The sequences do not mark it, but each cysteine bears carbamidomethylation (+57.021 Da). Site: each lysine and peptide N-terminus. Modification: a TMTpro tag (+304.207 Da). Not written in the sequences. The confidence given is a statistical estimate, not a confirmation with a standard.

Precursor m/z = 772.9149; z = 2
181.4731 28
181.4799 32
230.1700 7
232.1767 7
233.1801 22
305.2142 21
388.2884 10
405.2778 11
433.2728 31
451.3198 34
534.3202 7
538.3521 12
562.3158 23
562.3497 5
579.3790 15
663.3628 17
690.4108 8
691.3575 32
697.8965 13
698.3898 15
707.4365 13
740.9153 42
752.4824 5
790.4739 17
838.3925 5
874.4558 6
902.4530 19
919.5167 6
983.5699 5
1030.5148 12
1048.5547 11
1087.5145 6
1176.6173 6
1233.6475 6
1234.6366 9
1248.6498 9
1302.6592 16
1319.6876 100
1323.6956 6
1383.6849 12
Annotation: 451.3198 y1+; 579.3790 y2+; 707.4365 y3+; 433.2728 b1+; 562.3158 b2+; 691.3575 b3+; 838.3925 b4+; 562.3497 y2-NH3+; 690.4108 y3-NH3+; 790.4739 y4-CH4SO+; 919.5167 y5-CH4SO+; 1048.5547 y6-CH4SO+; 902.4530 b5-CH4SO+; 1030.5148 b6-CH4SO+; 405.2778 a1+; 534.3202 a2+; 663.3628 a3+; 740.9153 precursor-CH4SO++; 305.2142 tag ion
First choice: QEEM[+15.9949]QQK
Est. probability: 0.99
Mods: oxidation on M4 | Monoisotopic mass: 1543.8161 Da | Bonds covered: 6 of 6 | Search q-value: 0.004 | Measured neutral mass: 1543.815 Da

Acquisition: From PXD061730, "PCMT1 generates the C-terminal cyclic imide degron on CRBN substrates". Species in the dataset: Homo sapiens and Mus musculus. Sample conditions: run type: fraction series; material: hippocampus; tmt channels: wild type and Crbn knockout mice (4 each); fraction: 7. The protein sample was treated with trypsin for digestion. The instrument in this experiment was Orbitrap Eclipse; ions were fragmented by HCD.